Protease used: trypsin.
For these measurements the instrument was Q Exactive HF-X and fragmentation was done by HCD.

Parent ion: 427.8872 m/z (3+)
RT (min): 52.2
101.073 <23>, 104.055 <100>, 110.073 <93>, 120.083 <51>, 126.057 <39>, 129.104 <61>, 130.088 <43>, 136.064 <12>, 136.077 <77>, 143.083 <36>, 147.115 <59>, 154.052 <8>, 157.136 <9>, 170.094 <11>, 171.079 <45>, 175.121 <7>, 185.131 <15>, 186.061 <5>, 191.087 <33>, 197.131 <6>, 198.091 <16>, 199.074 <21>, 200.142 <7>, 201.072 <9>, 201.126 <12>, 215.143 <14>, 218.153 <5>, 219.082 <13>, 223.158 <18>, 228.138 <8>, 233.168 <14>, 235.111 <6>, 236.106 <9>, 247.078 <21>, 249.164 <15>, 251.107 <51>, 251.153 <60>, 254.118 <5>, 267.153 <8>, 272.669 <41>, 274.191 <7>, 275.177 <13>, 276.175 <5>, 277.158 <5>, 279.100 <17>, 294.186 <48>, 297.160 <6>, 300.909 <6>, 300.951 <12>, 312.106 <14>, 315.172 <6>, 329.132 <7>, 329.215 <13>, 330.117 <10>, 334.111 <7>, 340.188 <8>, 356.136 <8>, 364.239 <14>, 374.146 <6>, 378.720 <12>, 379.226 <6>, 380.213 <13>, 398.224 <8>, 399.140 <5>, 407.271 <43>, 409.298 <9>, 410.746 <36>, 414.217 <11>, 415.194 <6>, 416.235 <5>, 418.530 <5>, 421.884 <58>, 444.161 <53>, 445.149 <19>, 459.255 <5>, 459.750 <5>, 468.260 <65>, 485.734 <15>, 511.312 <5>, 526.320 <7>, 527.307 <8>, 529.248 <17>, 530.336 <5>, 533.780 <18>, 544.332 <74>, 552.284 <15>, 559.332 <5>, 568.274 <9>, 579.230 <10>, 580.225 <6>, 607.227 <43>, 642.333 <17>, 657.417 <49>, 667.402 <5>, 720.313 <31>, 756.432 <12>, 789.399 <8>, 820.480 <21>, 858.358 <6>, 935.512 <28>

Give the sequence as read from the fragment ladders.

The precursor ion at m/z 427.8872 carries charge 3+, so its neutral mass is 1280.640 Da.

We read the y series from the C-terminus, starting from water plus a proton (19.018):
y1 147.115: +128.097 = K
y2 294.186: +147.071 = F
y3 407.271: +113.085 = L/I
y4 544.332: +137.061 = H
y5 657.417: +113.085 = L/I
y6 820.480: +163.063 = Y
y7 935.512: +115.032 = D
From the end of the y ladder to the whole peptide (MH+): 346.14 = an open gap

Result: (346.14 Da)DYLHLFK, incomplete where a mass is shown. Each L may be isoleucine.

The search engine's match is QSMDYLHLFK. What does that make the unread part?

QSM weighs 346.131, for the gap of 346.14.
The peptide's calculated mass is 1280.622 Da.

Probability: 99%
Labelled peaks: 104.055 is Imm-M | 110.073 is Imm-H | 136.077 is Imm-Y | 544.332 is y4 | 468.260 is y7^2 | 129.104 is y1-H2O | 251.153 is LH internal | 147.115 is y1 | 421.884 is precursor-H2O^3 | 444.161 is b4-H2O | 120.083 is Imm-F | 251.107 is DY-CO internal | 657.417 is y5 | 294.186 is y2 | 130.088 is y1-NH3 | 407.271 is y3 | 607.227 is b5-H2O | 272.669 is y4^2 | 410.746 is y6^2 | 191.087 is SM-CO internal | 720.313 is b6-H2O | 935.512 is y7 | 101.073 is a1 | 247.078 is MD internal | 820.480 is y6 | 199.074 is b2-NH3 | 445.149 is b4-NH3 | 533.780 is y8^2 | 223.158 is LH-CO internal | 279.100 is DY internal | 529.248 is DYLH internal | 198.091 is b2-H2O | 485.734 is b8-H2O^2 | 364.239 is LHL internal | 219.082 is SM internal | 329.215 is y5^2 | 414.217 is YLH internal | 330.117 is b3-NH3 | 201.072 is SM-H2O internal | 568.274 is b9^2 | 398.224 is HLF internal | 527.307 is y4-NH3 | 329.132 is b3-H2O | 334.111 is SMD internal | 526.320 is y4-H2O | 858.358 is b7-NH3 | 277.158 is y2-NH3 | 276.175 is y2-H2O | 459.255 is y7-H2O^2 | 511.312 is LHLF internal | 459.750 is y7-NH3^2